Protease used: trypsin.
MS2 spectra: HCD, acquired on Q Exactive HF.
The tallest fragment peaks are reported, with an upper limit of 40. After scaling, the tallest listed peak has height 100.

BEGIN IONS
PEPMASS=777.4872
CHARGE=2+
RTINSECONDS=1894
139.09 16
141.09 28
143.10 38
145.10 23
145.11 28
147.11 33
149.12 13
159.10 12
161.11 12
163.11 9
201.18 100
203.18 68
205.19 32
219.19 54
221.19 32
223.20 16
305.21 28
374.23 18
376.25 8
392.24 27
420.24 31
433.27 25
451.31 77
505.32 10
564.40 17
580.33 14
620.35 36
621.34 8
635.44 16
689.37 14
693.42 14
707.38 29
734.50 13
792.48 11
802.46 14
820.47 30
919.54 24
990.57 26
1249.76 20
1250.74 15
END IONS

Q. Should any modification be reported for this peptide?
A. Yes. Modification(s): an iTRAQ 8-plex tag on the N-terminus and an iTRAQ 8-plex tag on K9.

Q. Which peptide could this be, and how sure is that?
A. (itraq8)-SLDSIVALK(itraq8) (0.99)

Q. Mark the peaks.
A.
451.31,y1
620.35,b3
820.47,b5
707.38,b4
305.21,intact tag
392.24,b1
990.57,b7
919.54,b6
564.40,y2
635.44,y3
802.46,b5-18
689.37,b4-18
734.50,y4
792.48,a5
505.32,b2

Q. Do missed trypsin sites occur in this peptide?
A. Zero.

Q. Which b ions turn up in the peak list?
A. b1, b2, b3, b4, b5, b6 and b7.